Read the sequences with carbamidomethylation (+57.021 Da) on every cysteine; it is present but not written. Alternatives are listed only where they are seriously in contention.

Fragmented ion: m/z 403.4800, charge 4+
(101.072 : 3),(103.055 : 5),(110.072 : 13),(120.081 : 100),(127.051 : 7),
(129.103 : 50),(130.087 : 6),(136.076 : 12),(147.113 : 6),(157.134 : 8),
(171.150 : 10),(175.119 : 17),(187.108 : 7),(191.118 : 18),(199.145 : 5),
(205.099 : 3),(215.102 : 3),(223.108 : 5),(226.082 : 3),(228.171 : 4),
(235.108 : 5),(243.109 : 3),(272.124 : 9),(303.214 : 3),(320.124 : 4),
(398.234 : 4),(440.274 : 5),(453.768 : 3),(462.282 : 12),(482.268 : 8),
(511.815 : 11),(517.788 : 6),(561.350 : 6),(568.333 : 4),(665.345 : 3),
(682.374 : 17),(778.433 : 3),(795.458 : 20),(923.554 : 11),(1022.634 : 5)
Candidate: AFGDVVVKINQHKR 90%
Precursor error: -8.9 ppm
Matched intensity: 71%
Protein match: Receptor-type tyrosine-protein phosphatase C (PTPRC, P08575)
Protein's organism: Homo sapiens
Neutral mass: 1609.891 Da
Residues the ladder does not order: A1-V5
What each peak is:
(101.072 : 3) imm(Q),(103.055 : 5) ?,(110.072 : 13) imm(H),(120.081 : 100) imm(F),(127.051 : 7) ?,
(129.103 : 50) ?,(130.087 : 6) ?,(136.076 : 12) ?,(147.113 : 6) ?,(157.134 : 8) ?,
(171.150 : 10) internal VV-CO,(175.119 : 17) y1+,(187.108 : 7) internal DV-CO,(191.118 : 18) a2+,(199.145 : 5) internal VV,
(205.099 : 3) internal FG,(215.102 : 3) internal DV,(223.108 : 5) ?,(226.082 : 3) ?,(228.171 : 4) internal VK,
(235.108 : 5) ?,(243.109 : 3) internal NQ,(272.124 : 9) internal GDV,(303.214 : 3) y2+,(320.124 : 4) internal FGD,
(398.234 : 4) y6++,(440.274 : 5) y3+,(453.768 : 3) y7-NH3++,(462.282 : 12) y7++,(482.268 : 8) ?,
(511.815 : 11) y8++,(517.788 : 6) ?,(561.350 : 6) y9++,(568.333 : 4) y4+,(665.345 : 3) y5-NH3+,
(682.374 : 17) y5+,(778.433 : 3) y6-NH3+,(795.458 : 20) y6+,(923.554 : 11) y7+,(1022.634 : 5) ?

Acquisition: The sample derives from Homo sapiens. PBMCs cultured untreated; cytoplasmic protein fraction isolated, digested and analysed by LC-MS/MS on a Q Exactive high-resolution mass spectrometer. Recorded for this sample: material: peripheral blood mononuclear cells; treatment: untreated control; extract: cytoplasmic proteins; method: LC-MS/MS, Q Exactive. Proteolytic enzyme: trypsin. Fragmentation by HCD.